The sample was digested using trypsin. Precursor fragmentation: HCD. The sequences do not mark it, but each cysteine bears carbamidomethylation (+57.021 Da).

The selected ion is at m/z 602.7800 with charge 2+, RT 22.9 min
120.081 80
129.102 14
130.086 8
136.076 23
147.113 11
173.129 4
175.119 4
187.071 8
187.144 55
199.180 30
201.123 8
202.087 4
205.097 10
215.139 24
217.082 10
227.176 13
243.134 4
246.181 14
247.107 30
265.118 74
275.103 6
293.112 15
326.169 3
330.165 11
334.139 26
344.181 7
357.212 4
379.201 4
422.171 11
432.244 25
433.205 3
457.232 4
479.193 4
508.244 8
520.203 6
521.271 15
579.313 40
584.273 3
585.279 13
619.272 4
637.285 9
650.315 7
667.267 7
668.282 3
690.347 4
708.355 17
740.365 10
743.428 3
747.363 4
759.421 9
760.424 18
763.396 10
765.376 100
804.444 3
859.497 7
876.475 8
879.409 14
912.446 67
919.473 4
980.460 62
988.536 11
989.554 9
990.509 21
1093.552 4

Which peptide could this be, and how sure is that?
EYFGQ[Deamidated]FGEVK
P(correct): 99%

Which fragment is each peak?
- y7, 765.376
- Imm-F, 120.081
- a2, 265.118
- y8, 912.446
- y5, 579.313
- internal FGQ[Deamidated], 334.139
- y4, 432.244
- Imm-Y, 136.076
- y6, 708.355
- b2, 293.112
- y2, 246.181
- y1-18, 129.102
- y1, 147.113
- b3-18, 422.171
- internal FG, 205.097
- internal GQ[Deamidated], 187.071
- y1-17, 130.086
- b2-18, 275.103
- b4-18, 479.193
- y3-18, 357.212
- y7-18, 747.363
- y6-18, 690.347
- internal FGEV, 433.205

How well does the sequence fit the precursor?
m/z calculated: 602.7797. Resulting error: +0.5 ppm.

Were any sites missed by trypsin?
Missed cleavages: none.

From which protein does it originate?
RNA-binding protein Musashi homolog 1 (MSI1, O43347), residues 38 to 47.